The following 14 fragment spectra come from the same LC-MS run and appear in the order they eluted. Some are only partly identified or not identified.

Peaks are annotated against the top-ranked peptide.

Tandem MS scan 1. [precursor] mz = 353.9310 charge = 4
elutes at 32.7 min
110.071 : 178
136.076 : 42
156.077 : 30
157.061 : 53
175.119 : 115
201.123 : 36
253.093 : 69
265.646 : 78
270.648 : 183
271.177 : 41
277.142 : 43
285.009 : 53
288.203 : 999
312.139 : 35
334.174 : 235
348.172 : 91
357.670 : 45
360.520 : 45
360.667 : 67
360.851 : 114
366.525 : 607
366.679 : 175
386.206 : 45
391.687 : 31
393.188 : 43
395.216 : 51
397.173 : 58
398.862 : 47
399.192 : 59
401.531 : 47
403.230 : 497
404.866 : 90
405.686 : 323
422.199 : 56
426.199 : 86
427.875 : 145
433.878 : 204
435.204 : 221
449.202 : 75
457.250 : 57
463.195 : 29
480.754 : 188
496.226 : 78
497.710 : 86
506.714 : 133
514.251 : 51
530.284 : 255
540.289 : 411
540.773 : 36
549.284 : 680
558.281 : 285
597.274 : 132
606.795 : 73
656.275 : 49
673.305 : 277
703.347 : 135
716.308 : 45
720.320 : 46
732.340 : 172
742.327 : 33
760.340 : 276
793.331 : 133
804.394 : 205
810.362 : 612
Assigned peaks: 288.203 = y2, 549.284 = y8++, 366.525 = y8+++, 403.230 = y3, 540.289 = y4, 558.281 = int(HRTY), 804.394 = y6, 433.878 = y10+++, 480.754 = y7++, 270.648 = y4++, 110.071 = immonium H, 703.347 = y5, 175.119 = y1, 404.866 = y9+++, 496.226 = int(SDHR), 606.795 = y9++, 253.093 = int(DH), 395.216 = int(HRT), 386.206 = y3-NH3, 136.076 = immonium Y, 271.177 = y2-NH3, 540.773 = y8-NH3++, 201.123 = b2
Shortlist: {"LSDHRTYHDLR": "99%"}
Chemical formula: C60H93N21O19
Theoretical neutral mass: 1411.6957 Da
Intensity explained: 53%
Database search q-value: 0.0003
Protein match: Alpha-2-HS-glycoprotein (Ahsg, P29699)
Observed mass: 1411.695 Da

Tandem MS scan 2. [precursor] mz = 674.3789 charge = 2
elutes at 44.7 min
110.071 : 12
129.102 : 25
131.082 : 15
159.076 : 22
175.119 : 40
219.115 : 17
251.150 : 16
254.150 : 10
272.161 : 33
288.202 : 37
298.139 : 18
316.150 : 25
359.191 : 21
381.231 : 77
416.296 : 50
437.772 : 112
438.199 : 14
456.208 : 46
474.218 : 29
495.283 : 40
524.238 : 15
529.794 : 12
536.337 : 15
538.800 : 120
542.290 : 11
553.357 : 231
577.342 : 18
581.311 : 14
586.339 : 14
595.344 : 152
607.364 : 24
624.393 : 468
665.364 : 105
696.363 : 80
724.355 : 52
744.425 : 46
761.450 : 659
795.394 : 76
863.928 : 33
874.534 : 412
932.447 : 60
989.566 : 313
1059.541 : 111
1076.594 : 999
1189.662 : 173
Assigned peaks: 1076.594 = y9, 761.450 = y6, 624.393 = y5, 874.534 = y7, 989.566 = y8, 553.357 = y4, 1189.662 = y10, 595.344 = y10++, 538.800 = y9++, 437.772 = y7++, 665.364 = prec-H2O++, 696.363 = a7, 381.231 = y6++, 795.394 = b8, 932.447 = b9, 724.355 = b7, 416.296 = y3, 456.208 = b5-H2O, 744.425 = y6-NH3, 495.283 = y8++, 175.119 = y1, 288.202 = y2, 272.161 = b3, 474.218 = b5, 316.150 = int(LSD), 607.364 = y5-NH3, 159.076 = b2, 359.191 = b4, 298.139 = int(LSD-H2O), 251.150 = int(LH), 536.337 = y4-NH3, 131.082 = a2, 586.339 = y10-H2O++, 529.794 = y9-H2O++, 110.071 = immonium H, 254.150 = b3-H2O
Shortlist: {"SALSDLHAHKLR": "99%"}
Chemical formula: C58H98N20O17
Theoretical neutral mass: 1346.7419 Da
Intensity explained: 95%
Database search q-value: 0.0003
Observed mass: 1346.743 Da

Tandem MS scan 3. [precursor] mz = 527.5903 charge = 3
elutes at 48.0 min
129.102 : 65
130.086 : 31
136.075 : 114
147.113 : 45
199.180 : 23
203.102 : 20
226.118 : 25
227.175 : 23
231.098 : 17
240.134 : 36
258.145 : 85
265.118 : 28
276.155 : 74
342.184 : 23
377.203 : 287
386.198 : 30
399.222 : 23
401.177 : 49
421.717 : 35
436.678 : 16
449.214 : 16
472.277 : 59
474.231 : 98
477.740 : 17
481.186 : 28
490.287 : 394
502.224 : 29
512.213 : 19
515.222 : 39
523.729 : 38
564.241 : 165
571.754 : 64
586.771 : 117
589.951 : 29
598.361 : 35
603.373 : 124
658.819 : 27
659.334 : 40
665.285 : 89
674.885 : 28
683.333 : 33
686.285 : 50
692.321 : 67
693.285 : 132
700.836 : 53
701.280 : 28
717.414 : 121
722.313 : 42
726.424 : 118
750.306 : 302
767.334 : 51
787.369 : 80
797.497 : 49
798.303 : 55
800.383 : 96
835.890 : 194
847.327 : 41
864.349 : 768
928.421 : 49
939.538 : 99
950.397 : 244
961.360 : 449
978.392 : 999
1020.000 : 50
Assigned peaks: 978.392 = b8, 864.349 = b7, 961.360 = b8-NH3, 490.287 = y4, 750.306 = b6, 377.203 = y3, 950.397 = a8, 564.241 = b4, 693.285 = b5, 603.373 = y5, 717.414 = y6, 136.075 = immonium Y, 665.285 = a5, 258.145 = y2-H2O, 276.155 = y2, 129.102 = y1-H2O, 472.277 = y4-H2O, 700.836 = y12-NH3++, 401.177 = int(ERD), 147.113 = y1, 722.313 = a6, 847.327 = b7-NH3, 130.086 = y1-NH3, 481.186 = b8-NH3++, 265.118 = a2, 227.175 = int(LL), 199.180 = int(LL-CO), 203.102 = int(TE-CO), 231.098 = int(TE), 449.214 = b3
Shortlist: {"YERDEGNNLLTEK": "99%"}
Chemical formula: C66H105N19O26
Theoretical neutral mass: 1579.7478 Da
Intensity explained: 73%
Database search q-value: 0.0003
Protein match: SPARC (Sparc, P07214)
Observed mass: 1579.749 Da

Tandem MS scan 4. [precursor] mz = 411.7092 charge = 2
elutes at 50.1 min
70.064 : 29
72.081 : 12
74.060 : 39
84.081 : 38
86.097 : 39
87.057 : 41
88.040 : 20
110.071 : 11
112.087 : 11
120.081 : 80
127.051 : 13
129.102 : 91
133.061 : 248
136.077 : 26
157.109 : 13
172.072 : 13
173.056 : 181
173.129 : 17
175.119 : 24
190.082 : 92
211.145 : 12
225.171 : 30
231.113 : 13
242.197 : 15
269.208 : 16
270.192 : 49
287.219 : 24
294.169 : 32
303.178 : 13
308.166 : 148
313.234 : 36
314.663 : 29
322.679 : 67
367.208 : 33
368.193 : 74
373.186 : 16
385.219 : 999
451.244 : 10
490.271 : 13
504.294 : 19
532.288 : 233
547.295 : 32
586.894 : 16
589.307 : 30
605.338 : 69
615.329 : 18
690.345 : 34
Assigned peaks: 385.219 = b3, 133.061 = y1, 532.288 = b4, 173.056 = y2-NH3, 308.166 = b5-H2O++, 190.082 = y2, 120.081 = immonium F, 368.193 = b3-NH3, 270.192 = b2, 74.060 = immonium T, 86.097 = immonium L/I, 367.208 = b3-H2O, 88.040 = immonium D, 504.294 = a4, 615.329 = b5-H2O, 242.197 = a2, 172.072 = y2-H2O, 112.087 = immonium R-NH3
Shortlist: {"RLDFTGN": "98%"}
Chemical formula: C35H55N11O12
Theoretical neutral mass: 821.4032 Da
Intensity explained: 74%
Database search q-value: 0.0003
Protein match: Mimecan (Ogn, Q62000)
Observed mass: 821.404 Da

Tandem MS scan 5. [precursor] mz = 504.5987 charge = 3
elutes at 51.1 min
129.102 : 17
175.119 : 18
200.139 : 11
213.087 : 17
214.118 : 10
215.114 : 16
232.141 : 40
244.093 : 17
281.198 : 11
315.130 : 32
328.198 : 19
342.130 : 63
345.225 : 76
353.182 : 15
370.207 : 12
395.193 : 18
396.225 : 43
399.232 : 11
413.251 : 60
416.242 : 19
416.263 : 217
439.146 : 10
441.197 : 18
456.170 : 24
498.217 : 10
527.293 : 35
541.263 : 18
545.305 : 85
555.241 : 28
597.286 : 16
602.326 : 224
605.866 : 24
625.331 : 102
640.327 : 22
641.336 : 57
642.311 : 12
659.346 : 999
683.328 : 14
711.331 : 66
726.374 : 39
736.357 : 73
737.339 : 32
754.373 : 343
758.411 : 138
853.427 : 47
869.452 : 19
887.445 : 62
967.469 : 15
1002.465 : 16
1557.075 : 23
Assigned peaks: 659.346 = y7, 754.373 = b7, 602.326 = y6, 416.263 = y4, 758.411 = y8, 625.331 = b6, 545.305 = y5, 345.225 = y3, 736.357 = b7-H2O, 342.130 = int(PDE), 413.251 = b4, 641.336 = y7-H2O, 396.225 = b4-NH3, 232.141 = y2, 726.374 = a7, 527.293 = y5-H2O, 315.130 = int(GGEA), 555.241 = int(PDEVGG), 456.170 = int(NPDE), 869.452 = y9-H2O, 328.198 = y3-NH3, 541.263 = y11-H2O++, 441.197 = int(PDEV), 175.119 = y1, 213.087 = int(PD), 244.093 = int(GGE), 215.114 = y2-NH3, 399.232 = y4-NH3, 200.139 = b2, 281.198 = b3-H2O, 498.217 = int(PDEVG), 214.118 = int(VN)
Shortlist: {"AKVNPDEVGGEALGR": "98%"}
Chemical formula: C63H106N20O23
Theoretical neutral mass: 1510.7740 Da
Intensity explained: 87%
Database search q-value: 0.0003
Observed mass: 1510.774 Da

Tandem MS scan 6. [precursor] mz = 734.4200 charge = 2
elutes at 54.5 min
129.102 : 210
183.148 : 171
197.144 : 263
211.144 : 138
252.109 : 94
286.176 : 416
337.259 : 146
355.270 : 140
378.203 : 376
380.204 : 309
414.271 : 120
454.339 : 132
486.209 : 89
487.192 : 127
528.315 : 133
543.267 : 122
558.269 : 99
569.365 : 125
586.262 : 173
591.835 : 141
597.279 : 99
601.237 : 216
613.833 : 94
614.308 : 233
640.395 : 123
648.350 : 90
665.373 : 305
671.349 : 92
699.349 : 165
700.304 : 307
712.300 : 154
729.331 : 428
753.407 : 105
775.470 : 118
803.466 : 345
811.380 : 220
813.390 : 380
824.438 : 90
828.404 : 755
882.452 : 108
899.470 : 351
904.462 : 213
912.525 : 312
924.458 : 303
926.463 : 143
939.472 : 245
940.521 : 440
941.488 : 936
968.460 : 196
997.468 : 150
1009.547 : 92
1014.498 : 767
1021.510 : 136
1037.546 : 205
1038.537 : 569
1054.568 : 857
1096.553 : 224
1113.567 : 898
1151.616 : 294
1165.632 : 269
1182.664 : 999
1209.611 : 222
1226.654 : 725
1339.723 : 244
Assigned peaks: 1182.664 = b10, 1113.567 = y10, 1054.568 = b9, 1014.498 = y9, 1226.654 = y11, 940.521 = b8, 286.176 = y3, 899.470 = y8, 803.466 = b7, 912.525 = a8, 380.204 = int(HNK), 665.373 = y6, 1165.632 = b10-NH3, 1037.546 = b9-NH3, 183.148 = int(PI-CO), 997.468 = y9-NH3, 337.259 = b3-H2O, 591.835 = b10++, 355.270 = b3, 211.144 = int(PI), 528.315 = y5, 454.339 = b4, 487.192 = int(DAYH), 569.365 = b5, 543.267 = int(YHNK), 414.271 = y4, 775.470 = a7, 882.452 = y8-NH3, 252.109 = int(HN), 613.833 = y11++, 648.350 = y6-NH3, 486.209 = int(AYHN)
Shortlist: {"KLIVDAYHNKPIG": "99%"}
Chemical formula: C68H110N18O18
Theoretical neutral mass: 1466.8245 Da
Intensity explained: 53%
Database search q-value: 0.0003
Protein match: Dentin matrix acidic phosphoprotein 1 (Dmp1, O55188)
Observed mass: 1466.825 Da

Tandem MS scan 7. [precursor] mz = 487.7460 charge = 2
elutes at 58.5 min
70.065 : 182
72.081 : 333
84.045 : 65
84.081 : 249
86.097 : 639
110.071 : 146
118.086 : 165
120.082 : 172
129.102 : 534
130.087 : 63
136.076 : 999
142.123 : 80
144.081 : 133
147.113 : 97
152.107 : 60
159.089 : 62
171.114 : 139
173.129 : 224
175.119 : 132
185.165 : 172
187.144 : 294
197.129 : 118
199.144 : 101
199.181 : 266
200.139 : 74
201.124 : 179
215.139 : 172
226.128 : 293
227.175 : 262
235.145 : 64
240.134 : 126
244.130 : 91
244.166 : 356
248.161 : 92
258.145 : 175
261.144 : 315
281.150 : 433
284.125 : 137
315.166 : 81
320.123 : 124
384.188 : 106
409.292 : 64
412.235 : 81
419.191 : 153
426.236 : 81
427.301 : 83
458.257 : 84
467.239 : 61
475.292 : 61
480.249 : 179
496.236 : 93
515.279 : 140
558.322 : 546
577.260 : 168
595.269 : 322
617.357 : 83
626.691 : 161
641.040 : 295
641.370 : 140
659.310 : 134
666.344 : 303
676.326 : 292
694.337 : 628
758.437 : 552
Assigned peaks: 136.076 = immonium Y, 694.337 = b6, 281.150 = y2, 72.081 = immonium V, 595.269 = b5, 666.344 = a6, 676.326 = b6-H2O, 84.081 = immonium K-NH3, 258.145 = b2, 577.260 = b5-H2O, 118.086 = y1, 240.134 = b2-H2O, 84.045 = immonium E-H2O
Shortlist: {"KESYSVYV": "95%"}
Chemical formula: C45H67N9O15
Theoretical neutral mass: 973.4757 Da
Intensity explained: 32%
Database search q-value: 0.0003
Observed mass: 973.477 Da

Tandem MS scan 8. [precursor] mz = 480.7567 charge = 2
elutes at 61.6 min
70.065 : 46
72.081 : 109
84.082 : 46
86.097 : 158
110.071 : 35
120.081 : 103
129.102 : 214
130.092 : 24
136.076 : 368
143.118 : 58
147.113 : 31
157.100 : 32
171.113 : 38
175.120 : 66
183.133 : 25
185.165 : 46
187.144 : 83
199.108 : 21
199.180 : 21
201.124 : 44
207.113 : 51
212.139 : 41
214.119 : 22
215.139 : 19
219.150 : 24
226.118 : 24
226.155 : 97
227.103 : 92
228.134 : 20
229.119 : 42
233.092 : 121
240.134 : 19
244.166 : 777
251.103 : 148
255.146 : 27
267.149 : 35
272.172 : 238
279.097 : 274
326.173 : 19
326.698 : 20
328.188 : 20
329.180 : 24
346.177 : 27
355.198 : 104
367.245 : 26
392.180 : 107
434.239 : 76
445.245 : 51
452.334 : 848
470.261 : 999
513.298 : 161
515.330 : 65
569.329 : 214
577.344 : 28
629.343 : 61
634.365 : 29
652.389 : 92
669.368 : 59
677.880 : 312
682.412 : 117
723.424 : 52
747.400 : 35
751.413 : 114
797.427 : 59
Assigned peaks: 470.261 = y4, 244.166 = y2, 136.076 = immonium Y, 279.097 = b2, 129.102 = y1-H2O, 569.329 = y5, 86.097 = immonium L/I, 251.103 = a2, 682.412 = y6, 72.081 = immonium V, 392.180 = b3, 355.198 = y3-H2O, 226.155 = y2-H2O, 227.103 = int(PE), 84.082 = immonium K-NH3, 70.065 = immonium P, 201.124 = int(DL-CO), 229.119 = int(DL), 147.113 = y1, 199.108 = int(PE-CO), 328.188 = int(DLV), 326.173 = int(VPE)
Shortlist: {"YDLVPEPK": "99%"}
Chemical formula: C45H69N9O14
Theoretical neutral mass: 959.4964 Da
Intensity explained: 55%
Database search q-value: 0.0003
Protein match: Cytochrome c oxidase subunit 5A, mitochondrial (Cox5a, P12787)
Observed mass: 959.499 Da

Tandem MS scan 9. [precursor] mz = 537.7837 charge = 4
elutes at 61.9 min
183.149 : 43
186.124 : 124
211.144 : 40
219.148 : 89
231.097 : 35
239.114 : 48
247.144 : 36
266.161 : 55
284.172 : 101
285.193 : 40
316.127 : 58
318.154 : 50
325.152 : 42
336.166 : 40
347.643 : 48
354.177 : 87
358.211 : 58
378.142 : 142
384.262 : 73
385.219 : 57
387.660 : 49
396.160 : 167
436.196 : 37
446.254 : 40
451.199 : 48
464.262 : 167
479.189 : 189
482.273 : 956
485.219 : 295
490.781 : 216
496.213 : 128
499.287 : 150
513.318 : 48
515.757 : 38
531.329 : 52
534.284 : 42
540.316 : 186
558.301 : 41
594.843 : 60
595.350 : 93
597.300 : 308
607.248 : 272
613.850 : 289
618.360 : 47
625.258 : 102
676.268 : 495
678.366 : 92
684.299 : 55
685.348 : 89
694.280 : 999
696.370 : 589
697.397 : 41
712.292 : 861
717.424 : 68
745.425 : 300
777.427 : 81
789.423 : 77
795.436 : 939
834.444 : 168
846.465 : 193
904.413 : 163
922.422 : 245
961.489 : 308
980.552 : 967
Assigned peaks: 694.280 = b6-H2O, 980.552 = y9, 482.273 = y4, 795.436 = y7, 712.292 = b6, 696.370 = y6, 597.300 = y5, 613.850 = y11++, 607.248 = b5-H2O, 922.422 = b8, 490.781 = y9++, 479.189 = b4-H2O, 540.316 = y10++, 464.262 = y4-H2O, 904.413 = b8-H2O, 378.142 = b3-H2O, 496.213 = int(EHTQ), 186.124 = int(GK), 625.258 = b5, 284.172 = y2, 219.148 = int(FV-CO), 777.427 = y7-H2O, 384.262 = int(VGKV), 358.211 = int(PIF), 385.219 = y3, 684.299 = a6, 266.161 = y2-H2O, 318.154 = int(PTH-H2O), 347.643 = b6-H2O++, 239.114 = int(HT), 183.149 = int(PI-CO), 285.193 = int(VGK), 211.144 = int(PI), 336.166 = int(PTH), 247.144 = int(FV), 231.097 = a2
Shortlist: {"EEHTQSPIFVGKVVDPTHK": "50%", "EEHTQSPLFVGKVVDPTHK": "50%"}
Observed mass: 2147.106 Da

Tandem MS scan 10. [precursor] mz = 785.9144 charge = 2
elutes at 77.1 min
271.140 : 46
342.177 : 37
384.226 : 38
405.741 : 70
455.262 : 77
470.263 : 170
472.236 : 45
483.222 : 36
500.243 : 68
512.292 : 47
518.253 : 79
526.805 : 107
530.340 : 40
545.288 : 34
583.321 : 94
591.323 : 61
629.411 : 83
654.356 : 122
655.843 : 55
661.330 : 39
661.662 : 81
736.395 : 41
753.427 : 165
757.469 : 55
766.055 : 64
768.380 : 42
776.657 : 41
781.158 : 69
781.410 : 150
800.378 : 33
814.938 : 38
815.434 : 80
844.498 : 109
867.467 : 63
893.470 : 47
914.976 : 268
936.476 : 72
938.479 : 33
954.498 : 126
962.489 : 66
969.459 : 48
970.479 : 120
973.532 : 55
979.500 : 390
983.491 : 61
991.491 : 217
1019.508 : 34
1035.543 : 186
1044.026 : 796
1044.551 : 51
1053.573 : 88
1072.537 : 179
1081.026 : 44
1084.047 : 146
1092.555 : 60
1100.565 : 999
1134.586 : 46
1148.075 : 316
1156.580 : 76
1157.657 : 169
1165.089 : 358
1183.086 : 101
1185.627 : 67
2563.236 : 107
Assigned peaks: 753.427 = b8, 954.498 = b10, 654.356 = b7, 583.321 = b6, 1053.573 = b11, 518.253 = y5, 455.262 = b5, 500.243 = y5-H2O, 867.467 = b9, 271.140 = b3, 736.395 = b8-NH3, 342.177 = b4
Shortlist: {"AQAALQAVNSVQSGNL": "99%"}
Chemical formula: C65H111N21O24
Theoretical neutral mass: 1569.8111 Da
Intensity explained: 13%
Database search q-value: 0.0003
Protein match: Polypyrimidine tract-binding protein 1 (Ptbp1, P17225)
Observed mass: 1569.814 Da

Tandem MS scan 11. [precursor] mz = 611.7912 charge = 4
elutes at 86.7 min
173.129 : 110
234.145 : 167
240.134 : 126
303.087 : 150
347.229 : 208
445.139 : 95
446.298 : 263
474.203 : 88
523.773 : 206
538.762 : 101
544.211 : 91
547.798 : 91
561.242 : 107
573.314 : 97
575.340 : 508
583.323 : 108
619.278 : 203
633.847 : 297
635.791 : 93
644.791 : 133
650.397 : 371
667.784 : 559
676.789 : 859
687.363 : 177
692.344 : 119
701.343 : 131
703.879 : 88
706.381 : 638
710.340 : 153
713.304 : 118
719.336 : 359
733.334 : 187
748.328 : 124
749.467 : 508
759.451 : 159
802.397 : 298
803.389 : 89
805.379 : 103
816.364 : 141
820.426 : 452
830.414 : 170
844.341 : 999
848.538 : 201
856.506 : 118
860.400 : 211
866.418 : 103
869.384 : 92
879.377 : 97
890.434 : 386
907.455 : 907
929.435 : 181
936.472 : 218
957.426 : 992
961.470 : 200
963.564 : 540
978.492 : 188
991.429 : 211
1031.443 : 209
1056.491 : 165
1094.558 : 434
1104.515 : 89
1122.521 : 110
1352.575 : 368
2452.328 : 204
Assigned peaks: 907.455 = y8, 676.789 = b11++, 706.381 = y6, 667.784 = b11-H2O++, 575.340 = y5, 820.426 = y7, 890.434 = y8-NH3, 1352.575 = b11, 446.298 = y4, 991.429 = b8-H2O, 347.229 = y3, 619.278 = b10++, 961.470 = y9-NH3, 978.492 = y9, 733.334 = b12++, 234.145 = y2, 240.134 = b2-H2O, 1122.521 = b9, 869.384 = b15++, 1104.515 = b9-H2O, 474.203 = int(NMEV)
Shortlist: {"EKSEM[Oxidation]KMEIDDLASNMEVISK at M+1": "65%", "EKSEMKM[Oxidation]EIDDLASNMEVISK at M+1": "35%"}
Protein match: Myosin-1 (Myh1, Q5SX40)
Observed mass: 2443.136 Da (M+1 peak)

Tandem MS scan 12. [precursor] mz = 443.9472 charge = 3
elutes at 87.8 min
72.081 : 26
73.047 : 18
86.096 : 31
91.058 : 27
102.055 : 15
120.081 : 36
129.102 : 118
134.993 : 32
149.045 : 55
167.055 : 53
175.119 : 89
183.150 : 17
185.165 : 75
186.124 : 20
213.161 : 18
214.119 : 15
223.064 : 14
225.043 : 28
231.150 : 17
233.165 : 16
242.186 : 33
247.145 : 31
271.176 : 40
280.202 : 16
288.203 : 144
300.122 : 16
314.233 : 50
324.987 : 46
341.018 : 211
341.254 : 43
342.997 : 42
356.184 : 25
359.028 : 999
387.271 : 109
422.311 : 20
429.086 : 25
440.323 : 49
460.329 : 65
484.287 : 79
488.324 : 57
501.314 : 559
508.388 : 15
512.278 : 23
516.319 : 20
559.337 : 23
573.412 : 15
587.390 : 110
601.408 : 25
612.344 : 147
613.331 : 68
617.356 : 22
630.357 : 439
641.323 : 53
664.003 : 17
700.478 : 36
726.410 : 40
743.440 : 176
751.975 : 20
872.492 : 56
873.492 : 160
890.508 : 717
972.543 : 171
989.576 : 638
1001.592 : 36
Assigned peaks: 890.508 = y7, 989.576 = y8, 501.314 = y4, 630.357 = y5, 743.440 = y6, 972.543 = y8-NH3, 612.344 = y5-H2O, 288.203 = y2, 587.390 = b5, 387.271 = y3, 175.119 = y1, 484.287 = y4-NH3, 185.165 = a2, 613.331 = y5-NH3, 488.324 = int(LKVF), 872.492 = y7-H2O, 440.323 = b4, 341.254 = b3, 271.176 = y2-NH3, 726.410 = y6-NH3, 120.081 = immonium F, 700.478 = b6, 242.186 = int(LK), 86.096 = immonium L/I, 247.145 = int(VF), 72.081 = immonium V, 559.337 = y9++, 186.124 = int(NV-CO), 422.311 = b4-H2O, 213.161 = b2, 102.055 = immonium E, 214.119 = int(NV)
Shortlist: {"VLKVFLENVIR": "99%"}
Chemical formula: C63H108N16O15
Theoretical neutral mass: 1328.8180 Da
Intensity explained: 64%
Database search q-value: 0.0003
Observed mass: 1328.820 Da

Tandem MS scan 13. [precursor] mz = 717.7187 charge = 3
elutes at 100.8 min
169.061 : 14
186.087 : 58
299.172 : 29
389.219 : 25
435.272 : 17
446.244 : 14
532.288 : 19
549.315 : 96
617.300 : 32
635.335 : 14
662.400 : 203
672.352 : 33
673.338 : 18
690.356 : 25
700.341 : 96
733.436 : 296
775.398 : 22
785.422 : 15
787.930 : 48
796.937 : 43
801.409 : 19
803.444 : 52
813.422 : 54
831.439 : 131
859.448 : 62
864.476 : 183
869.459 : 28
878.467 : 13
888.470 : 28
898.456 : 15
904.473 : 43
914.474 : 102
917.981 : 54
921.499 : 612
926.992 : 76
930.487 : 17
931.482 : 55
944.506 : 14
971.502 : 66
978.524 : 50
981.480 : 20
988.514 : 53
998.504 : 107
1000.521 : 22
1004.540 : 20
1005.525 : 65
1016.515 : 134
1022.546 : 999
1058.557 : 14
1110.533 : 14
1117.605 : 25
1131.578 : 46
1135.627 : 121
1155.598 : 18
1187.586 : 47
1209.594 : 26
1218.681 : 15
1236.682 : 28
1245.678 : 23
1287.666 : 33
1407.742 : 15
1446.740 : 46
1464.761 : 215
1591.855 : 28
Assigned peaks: 1022.546 = y9, 921.499 = y8, 733.436 = y6, 1464.761 = y14, 662.400 = y5, 864.476 = y7, 1016.515 = b10, 1135.627 = y10, 998.504 = b10-H2O, 549.315 = y4, 926.992 = y17++, 1005.525 = y9-NH3, 186.087 = b2, 917.981 = y17-H2O++, 787.930 = y15-H2O++, 904.473 = y8-NH3, 796.937 = y15++, 1287.666 = b13, 299.172 = b3, 869.459 = y16-H2O++, 1236.682 = y11, 389.219 = int(PYK), 1004.540 = y9-H2O, 532.288 = y4-NH3, 435.272 = y3, 1407.742 = y13, 635.335 = b13-H2O++, 169.061 = b2-NH3, 878.467 = y16++
Shortlist: {"ANLPYKGGNTLTGMALNFIR": "99%"}
Chemical formula: C96H155N27O27S
Theoretical neutral mass: 2150.1306 Da
Intensity explained: 73%
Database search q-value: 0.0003
Protein match: Collagen alpha-1(XII) chain (Col12a1, Q60847)
Observed mass: 2150.134 Da

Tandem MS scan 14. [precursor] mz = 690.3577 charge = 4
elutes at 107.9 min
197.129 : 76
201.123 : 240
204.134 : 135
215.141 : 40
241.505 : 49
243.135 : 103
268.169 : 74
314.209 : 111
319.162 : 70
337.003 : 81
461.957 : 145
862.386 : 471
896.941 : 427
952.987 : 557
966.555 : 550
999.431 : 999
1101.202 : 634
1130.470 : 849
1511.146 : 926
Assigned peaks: 999.431 = y9, 1130.470 = y10, 862.386 = y8, 896.941 = y16++, 201.123 = b2, 204.134 = y2, 314.209 = b3, 243.135 = int(LE), 197.129 = int(PV), 319.162 = y3, 215.141 = int(LE-CO)
Shortlist: {"SILEPVAQQISHLVIMHEEGEVDGK": "90%"}
Chemical formula: C120H196N32O40S
Theoretical neutral mass: 2757.4007 Da
Intensity explained: 54%
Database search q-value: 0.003
Protein match: Vinculin (Vcl, Q64727)
Observed mass: 2757.402 Da

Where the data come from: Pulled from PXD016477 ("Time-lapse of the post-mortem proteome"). Sample organism: Mus musculus. The sample: strain: CBB6F1; material: mandible (dentary); genotype: wild type; treatment: post-mortem at 21 °C; time: 24 h post-mortem. The protease here was trypsin. Note that the instrument was Q Exactive.